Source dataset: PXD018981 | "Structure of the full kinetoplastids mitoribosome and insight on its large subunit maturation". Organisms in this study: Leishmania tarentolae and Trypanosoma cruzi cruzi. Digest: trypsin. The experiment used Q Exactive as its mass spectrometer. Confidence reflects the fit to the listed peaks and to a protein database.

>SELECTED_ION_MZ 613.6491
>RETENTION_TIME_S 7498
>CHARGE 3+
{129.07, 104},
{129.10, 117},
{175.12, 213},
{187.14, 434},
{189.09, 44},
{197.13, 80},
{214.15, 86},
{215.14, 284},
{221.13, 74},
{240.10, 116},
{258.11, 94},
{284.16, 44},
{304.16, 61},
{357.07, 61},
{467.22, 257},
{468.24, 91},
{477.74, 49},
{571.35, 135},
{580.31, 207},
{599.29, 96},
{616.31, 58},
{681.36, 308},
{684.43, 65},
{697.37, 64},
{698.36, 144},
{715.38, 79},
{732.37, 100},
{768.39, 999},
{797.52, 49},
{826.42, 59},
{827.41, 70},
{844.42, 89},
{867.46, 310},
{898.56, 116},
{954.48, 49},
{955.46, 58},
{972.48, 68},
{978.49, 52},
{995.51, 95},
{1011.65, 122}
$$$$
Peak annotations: 768.39 is y6; 867.46 is y7; 681.36 is y5; 467.22 is y3; 175.12 is y1; 580.31 is y4; 698.36 is b6-NH3; 240.10 is internal-EQ-H2O; 599.29 is b5-NH3; 995.51 is y8; 258.11 is internal-EQ; 844.42 is b7; 214.15 is a2; 715.38 is b6; 972.48 is b8; 697.37 is b6-H2O; 304.16 is y2; 826.42 is b7-H2O; 616.31 is b5; 955.46 is b8-NH3; 978.49 is y8-NH3; 477.74 is b8-H2O²⁺; 954.48 is b8-H2O; 189.09 is internal-ST
Peptide candidates:
* QLKDMVEQVSTLYER - 0.99
Mods: none; Elemental formula: C79H131N21O27S; Mass error: +0.6 ppm; Explained intensity: 65%; Taxon: Leishmania tarentolae; Observed mass: 1837.925 Da
Looks chimeric with: TIITLLPVVEK, charge 2, m/z 613.39; its peaks: 215.14 is b2; 571.35 is y5; 684.43 is y6; 797.52 is y7; 898.56 is y8; 1011.65 is y9